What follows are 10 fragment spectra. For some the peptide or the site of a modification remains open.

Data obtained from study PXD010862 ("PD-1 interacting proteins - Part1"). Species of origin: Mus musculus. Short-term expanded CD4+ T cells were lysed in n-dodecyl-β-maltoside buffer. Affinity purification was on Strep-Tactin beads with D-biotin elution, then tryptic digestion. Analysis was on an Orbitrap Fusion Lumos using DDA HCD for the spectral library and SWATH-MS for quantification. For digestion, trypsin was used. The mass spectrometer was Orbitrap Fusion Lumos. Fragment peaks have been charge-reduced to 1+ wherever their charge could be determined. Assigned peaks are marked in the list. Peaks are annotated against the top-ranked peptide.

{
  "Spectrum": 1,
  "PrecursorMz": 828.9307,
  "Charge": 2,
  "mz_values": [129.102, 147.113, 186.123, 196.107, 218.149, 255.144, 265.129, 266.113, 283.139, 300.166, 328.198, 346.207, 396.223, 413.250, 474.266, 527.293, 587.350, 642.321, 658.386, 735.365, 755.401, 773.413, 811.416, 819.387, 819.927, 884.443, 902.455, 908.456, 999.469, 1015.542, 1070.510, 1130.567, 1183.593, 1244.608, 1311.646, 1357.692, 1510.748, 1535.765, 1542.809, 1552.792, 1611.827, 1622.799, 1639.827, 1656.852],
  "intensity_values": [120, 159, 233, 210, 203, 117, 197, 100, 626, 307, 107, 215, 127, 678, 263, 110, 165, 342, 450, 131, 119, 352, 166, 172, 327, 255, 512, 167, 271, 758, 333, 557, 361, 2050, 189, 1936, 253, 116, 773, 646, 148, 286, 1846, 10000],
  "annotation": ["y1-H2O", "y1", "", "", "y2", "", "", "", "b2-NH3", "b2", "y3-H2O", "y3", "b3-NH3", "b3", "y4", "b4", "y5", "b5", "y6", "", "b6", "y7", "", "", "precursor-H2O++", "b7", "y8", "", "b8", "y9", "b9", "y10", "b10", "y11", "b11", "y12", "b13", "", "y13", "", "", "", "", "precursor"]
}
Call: NK[+57.0215]LNDLEDALQQAK
Probability: 45%
Lower-ranked matches: [+57.0215]-NKLNDLEDALQQAK (prob. 40%)

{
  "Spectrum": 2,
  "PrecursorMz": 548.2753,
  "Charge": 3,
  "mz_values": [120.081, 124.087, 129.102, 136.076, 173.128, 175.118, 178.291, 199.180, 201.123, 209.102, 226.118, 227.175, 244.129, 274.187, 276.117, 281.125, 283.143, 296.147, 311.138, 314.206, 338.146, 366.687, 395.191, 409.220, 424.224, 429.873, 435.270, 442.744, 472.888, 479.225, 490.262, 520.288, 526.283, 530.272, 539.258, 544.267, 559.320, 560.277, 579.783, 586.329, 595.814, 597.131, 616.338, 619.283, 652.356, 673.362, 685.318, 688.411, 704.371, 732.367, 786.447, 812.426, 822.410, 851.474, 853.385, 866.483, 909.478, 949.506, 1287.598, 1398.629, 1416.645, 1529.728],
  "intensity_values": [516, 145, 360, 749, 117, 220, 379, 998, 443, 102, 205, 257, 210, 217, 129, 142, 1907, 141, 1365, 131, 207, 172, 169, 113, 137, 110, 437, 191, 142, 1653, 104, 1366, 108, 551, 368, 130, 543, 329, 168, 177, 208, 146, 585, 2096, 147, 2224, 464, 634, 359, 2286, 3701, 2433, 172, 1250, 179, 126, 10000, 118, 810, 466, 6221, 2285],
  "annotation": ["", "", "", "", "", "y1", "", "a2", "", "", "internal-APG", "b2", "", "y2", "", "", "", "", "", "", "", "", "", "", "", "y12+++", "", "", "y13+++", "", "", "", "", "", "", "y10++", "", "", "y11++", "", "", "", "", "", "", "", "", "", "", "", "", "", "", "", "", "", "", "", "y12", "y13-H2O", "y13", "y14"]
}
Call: IIEEAPAPGINPEVR + a calcium ion in place of two protons (+37.947 Da) (site open)
Probability: 90%
Lower-ranked matches: none found

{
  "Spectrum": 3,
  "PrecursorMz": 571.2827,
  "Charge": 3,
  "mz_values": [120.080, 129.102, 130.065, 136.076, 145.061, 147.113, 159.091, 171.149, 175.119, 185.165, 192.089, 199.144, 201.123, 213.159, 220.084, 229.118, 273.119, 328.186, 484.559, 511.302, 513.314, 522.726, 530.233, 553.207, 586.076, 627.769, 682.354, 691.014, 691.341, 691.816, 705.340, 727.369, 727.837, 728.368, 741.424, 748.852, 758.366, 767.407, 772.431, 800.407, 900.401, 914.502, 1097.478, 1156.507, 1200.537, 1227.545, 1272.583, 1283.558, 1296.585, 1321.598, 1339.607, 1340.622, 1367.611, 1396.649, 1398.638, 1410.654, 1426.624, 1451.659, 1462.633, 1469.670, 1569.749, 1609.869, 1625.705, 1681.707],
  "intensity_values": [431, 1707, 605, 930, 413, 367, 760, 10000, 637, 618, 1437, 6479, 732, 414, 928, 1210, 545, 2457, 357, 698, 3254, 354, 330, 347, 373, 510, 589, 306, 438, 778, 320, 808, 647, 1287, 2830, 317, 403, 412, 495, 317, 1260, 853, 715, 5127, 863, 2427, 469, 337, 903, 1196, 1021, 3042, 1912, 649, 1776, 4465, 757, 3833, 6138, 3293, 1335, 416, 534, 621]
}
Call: unassigned

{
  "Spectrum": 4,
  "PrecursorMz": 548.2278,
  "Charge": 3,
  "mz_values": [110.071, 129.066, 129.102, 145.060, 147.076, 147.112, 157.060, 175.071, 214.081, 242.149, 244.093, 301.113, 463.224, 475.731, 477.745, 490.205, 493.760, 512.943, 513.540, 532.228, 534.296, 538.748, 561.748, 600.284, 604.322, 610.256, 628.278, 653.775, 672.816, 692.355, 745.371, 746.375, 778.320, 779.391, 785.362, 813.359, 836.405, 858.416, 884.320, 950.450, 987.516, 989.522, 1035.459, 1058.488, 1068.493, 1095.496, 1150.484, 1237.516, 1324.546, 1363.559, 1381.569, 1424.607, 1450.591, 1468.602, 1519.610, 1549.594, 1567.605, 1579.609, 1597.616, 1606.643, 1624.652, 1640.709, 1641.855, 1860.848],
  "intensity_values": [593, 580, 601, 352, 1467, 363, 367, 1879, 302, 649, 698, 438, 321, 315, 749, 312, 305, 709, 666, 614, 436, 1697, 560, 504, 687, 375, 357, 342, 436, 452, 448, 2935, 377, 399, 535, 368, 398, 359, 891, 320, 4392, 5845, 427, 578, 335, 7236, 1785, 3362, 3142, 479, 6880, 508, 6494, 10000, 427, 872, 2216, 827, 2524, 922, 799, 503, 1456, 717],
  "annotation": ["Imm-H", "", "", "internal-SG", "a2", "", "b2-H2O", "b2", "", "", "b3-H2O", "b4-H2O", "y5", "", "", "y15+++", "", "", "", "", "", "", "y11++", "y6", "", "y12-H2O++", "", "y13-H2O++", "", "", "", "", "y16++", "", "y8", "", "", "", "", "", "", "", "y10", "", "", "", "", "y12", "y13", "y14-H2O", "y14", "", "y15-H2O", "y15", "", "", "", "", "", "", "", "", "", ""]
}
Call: SSSGSS[+27.9949]SSYGQHGSGSR
Probability: 35%
Lower-ranked matches: SSSGSSS[+27.9949]SYGQHGSGSR (prob. 30%); SSSGSSSS[+27.9949]YGQHGSGSR (prob. 20%)

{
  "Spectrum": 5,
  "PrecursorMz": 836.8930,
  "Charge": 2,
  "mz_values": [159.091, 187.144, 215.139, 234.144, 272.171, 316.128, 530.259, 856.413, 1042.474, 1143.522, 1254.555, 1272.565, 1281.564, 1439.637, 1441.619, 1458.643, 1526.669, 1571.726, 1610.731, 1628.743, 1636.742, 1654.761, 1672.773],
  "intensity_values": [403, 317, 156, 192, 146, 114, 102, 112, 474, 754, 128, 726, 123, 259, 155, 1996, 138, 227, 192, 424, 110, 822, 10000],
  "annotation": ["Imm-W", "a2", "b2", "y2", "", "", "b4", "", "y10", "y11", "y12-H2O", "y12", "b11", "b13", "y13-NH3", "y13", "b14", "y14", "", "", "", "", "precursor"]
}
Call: TLWETGEVQSQSASK plus a sodium ion in place of a proton (+21.982 Da), site not determined
Probability: 90%
Lower-ranked matches: none found

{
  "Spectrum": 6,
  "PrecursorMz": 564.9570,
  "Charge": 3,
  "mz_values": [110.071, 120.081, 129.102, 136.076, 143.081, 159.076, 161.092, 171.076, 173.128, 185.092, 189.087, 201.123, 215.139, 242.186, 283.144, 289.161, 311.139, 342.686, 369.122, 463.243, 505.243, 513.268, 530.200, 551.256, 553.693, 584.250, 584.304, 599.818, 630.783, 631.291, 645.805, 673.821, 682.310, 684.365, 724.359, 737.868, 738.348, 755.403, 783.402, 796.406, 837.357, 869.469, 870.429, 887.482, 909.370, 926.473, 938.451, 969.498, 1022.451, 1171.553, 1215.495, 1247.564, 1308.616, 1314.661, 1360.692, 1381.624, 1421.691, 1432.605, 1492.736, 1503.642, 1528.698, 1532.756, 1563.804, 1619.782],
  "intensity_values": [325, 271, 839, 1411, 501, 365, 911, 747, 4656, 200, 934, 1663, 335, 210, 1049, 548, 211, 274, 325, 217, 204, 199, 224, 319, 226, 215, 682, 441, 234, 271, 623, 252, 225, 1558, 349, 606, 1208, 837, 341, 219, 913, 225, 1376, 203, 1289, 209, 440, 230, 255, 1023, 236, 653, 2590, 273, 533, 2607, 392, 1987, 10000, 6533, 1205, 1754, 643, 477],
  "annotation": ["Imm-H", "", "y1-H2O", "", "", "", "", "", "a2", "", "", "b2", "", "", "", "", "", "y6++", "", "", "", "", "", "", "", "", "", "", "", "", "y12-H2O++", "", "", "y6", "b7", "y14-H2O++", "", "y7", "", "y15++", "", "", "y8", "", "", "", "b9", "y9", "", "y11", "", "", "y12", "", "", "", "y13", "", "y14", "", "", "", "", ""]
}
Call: TVAIHSDVDAS[+27.9949]SVHVK
Probability: 45%
Lower-ranked matches: TVAIHSDVDASS[+27.9949]VHVK (prob. 45%)

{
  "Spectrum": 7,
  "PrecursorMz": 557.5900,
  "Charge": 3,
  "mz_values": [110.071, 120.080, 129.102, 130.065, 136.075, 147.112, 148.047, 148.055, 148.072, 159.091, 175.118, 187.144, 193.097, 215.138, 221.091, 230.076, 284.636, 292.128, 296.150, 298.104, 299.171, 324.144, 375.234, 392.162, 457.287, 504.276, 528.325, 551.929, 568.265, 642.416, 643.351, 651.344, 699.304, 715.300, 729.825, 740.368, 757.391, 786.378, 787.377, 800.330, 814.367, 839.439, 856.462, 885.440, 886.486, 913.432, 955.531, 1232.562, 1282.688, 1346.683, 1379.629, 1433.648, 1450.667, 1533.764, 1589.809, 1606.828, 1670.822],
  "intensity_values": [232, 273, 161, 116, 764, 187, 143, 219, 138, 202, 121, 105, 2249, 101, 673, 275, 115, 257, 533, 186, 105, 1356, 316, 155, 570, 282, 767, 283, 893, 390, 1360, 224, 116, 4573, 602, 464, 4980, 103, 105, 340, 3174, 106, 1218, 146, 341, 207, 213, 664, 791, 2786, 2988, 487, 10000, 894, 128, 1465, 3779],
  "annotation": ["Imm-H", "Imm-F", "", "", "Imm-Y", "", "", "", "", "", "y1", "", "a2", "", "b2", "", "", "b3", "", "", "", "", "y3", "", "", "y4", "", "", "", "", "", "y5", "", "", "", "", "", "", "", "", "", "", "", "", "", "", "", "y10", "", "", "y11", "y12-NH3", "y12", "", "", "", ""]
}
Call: GYAFNH[+57.0215]SADFETVR
Probability: 60%
Lower-ranked matches: GYAFNHSAD[+57.0215]FETVR (prob. 15%)

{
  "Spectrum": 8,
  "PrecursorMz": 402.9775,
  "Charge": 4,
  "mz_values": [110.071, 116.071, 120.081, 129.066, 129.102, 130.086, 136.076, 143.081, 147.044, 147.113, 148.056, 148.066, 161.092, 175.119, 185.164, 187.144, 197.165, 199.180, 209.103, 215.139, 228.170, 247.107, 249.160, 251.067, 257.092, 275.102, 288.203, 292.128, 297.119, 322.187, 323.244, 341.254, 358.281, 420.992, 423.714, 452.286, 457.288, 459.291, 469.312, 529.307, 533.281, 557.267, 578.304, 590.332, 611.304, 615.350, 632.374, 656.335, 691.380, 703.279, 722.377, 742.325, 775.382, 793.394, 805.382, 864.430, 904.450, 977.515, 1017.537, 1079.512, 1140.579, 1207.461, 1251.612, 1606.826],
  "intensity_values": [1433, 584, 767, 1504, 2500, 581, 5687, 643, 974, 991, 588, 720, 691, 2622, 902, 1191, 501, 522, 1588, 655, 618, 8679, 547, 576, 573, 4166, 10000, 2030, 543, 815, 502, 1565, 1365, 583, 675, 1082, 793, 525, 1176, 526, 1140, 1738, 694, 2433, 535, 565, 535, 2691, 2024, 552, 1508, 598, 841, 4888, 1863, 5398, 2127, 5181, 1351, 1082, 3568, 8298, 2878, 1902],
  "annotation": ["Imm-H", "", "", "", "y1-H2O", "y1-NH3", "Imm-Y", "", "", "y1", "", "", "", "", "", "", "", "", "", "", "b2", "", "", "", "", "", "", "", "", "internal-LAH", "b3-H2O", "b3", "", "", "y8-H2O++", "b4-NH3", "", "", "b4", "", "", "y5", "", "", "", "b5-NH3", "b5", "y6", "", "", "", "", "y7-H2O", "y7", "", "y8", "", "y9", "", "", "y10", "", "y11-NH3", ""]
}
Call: KVIQYLAHVAS[+27.9949]SHK
Probability: 45%
Lower-ranked matches: KVIQYLAHVASS[+27.9949]HK (prob. 45%)

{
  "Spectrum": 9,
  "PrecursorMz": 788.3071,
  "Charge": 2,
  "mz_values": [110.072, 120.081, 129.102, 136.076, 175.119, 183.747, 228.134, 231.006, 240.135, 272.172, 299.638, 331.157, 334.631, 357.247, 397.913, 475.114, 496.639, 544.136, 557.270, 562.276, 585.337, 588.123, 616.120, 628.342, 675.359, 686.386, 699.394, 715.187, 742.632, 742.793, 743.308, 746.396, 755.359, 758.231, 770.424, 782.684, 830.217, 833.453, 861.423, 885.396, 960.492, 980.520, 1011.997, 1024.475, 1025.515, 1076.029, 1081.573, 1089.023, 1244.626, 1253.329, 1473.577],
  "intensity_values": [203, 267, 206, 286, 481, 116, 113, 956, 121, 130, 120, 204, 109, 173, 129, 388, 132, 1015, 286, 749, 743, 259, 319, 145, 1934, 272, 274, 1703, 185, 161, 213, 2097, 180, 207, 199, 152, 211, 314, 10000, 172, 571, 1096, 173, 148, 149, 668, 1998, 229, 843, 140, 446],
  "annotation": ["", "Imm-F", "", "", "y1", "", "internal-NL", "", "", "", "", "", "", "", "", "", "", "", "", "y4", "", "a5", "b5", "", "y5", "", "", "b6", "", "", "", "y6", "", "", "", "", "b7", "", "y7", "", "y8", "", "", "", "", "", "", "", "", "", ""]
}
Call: AFDNDVDALC[+57.0215]NLR with an iron(III) ion in place of three protons (+52.911 Da) (unlocalised)
Probability: 90%
Lower-ranked matches: none found

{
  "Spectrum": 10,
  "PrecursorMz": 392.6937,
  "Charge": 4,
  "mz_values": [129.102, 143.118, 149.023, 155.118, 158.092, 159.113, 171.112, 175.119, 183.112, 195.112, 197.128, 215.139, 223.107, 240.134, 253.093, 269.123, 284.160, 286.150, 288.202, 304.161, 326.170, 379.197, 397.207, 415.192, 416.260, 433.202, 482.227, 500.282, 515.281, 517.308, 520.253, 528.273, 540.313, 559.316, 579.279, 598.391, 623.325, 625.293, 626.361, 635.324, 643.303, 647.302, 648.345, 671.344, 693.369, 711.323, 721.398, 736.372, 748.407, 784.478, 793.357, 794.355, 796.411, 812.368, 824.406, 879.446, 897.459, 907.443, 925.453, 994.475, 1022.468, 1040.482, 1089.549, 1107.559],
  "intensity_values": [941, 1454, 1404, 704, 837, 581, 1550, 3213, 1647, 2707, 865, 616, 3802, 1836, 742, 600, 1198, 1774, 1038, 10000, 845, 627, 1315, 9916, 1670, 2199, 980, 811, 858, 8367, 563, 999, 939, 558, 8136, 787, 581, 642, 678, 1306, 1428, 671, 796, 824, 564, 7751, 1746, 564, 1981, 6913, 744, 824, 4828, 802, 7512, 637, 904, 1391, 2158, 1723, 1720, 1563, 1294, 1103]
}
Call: no reliable match